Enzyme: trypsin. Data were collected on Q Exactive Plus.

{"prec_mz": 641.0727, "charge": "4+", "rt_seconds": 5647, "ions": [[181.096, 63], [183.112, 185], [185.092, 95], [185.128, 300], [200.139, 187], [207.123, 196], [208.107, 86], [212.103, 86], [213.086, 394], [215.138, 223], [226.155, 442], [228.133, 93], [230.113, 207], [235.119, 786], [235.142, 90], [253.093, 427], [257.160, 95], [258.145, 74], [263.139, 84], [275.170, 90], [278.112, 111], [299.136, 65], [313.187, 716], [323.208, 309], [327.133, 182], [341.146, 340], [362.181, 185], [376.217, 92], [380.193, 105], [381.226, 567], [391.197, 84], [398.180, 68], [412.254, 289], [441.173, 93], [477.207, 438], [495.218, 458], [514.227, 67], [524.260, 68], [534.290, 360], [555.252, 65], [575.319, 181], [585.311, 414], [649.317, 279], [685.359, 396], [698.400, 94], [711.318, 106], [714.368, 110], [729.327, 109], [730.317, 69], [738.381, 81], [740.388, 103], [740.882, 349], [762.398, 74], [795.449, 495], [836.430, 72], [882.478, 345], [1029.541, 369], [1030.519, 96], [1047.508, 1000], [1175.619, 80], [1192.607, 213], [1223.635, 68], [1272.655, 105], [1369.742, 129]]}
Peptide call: AIQVYYNPDQPPKPGMIDSATQK (prob. 0.99)
Share of listed intensity explained: 39% | Bond coverage: 14 of 22 | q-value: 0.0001 | Observed mass: 2560.262 Da | Residues whose order the peaks leave open: A1-I2, N7-Q10, P14-M16, S19-A20, Q22-K23
Peak assignments: y(10) at 1047.508, b(3) at 313.187, y(13)++ at 685.359, y(5) at 534.290, y(14)-NH3++ at 740.882, internal-PDQ at 341.146, internal-PPK at 323.208, b(2) at 185.128, b(4) at 412.254, y(6) at 649.317, b(5) at 575.319, y(12) at 1272.655, y(14)-H2O++ at 740.388, y(2)-H2O at 257.160, internal-YYN at 441.173, y(3) at 376.217, y(2) at 275.170, internal-QVY at 391.197, b(6) at 738.381, y(11) at 1175.619, y(7) at 762.398, y(2)-NH3 at 258.145, y(10)++ at 524.260